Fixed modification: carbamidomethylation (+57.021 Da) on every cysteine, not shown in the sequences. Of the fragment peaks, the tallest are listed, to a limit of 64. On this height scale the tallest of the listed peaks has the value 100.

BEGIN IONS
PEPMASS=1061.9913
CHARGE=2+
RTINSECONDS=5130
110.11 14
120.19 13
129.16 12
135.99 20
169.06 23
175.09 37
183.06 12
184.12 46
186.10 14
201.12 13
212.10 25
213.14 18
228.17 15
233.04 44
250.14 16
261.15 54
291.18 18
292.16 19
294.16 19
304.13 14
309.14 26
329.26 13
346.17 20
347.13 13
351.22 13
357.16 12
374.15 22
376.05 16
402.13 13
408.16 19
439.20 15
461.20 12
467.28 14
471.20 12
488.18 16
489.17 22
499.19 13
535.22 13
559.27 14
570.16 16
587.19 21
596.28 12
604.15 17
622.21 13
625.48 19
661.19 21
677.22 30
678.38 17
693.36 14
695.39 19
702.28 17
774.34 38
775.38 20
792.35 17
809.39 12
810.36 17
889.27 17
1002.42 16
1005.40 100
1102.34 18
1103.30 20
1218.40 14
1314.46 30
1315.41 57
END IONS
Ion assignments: {"y18^2": 1005.40, "a2": 184.12, "y6-H2O": 774.34, "y1": 175.09, "y10": 1314.46, "y5": 677.22, "b3": 309.14, "b2": 212.10, "Y immonium": 135.99, "y6-H2O 13C": 775.38, "b3-NH3": 292.16, "b4": 408.16, "y8": 1102.34, "b3-H2O": 291.18, "y5 13C": 678.38, "y6": 792.35, "y2": 304.13, "b8-NH3": 693.36, "b6-NH3": 535.22, "b7-NH3": 622.21, "F immonium": 120.19, "b9": 809.39}
Proposed sequence: NPPVGSSAVPDYFDEMLER
Certainty: high, 99%
Modified residues: none
Formula: C93H139N23O32S
Precursor error: +0.2 ppm
Share of listed intensity explained: 42%
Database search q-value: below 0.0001
Measured neutral mass: 2121.968 Da

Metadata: The sample under study is from Salmonella phage SPN3US. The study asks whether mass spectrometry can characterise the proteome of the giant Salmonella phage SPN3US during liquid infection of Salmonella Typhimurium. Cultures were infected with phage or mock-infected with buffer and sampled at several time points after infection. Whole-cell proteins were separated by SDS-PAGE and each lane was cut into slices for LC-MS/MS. Sample details: material: cells; medium: M9CA medium with glucose. Proteins were proteolysed with trypsin. The instrument in this experiment was Orbitrap Fusion Lumos. Expect fragment mass errors of up to 0.5 m/z.